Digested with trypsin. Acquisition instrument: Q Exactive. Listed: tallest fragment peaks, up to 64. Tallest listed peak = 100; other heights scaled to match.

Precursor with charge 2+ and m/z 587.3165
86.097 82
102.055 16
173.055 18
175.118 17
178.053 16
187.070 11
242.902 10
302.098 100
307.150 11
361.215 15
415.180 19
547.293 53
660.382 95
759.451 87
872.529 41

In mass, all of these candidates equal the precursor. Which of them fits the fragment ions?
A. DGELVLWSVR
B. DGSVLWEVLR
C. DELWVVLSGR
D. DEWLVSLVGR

Candidate A.

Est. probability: 99%
Interpreted peaks: 302.10 = b3 | 660.38 = y5 | 759.45 = y6 | 86.10 = imm L/I | 547.29 = y4 | 872.53 = y7 | 415.18 = b4 | 173.06 = b2 | 175.12 = y1 | 102.06 = imm E | 361.22 = y3 | 187.07 = int(GE)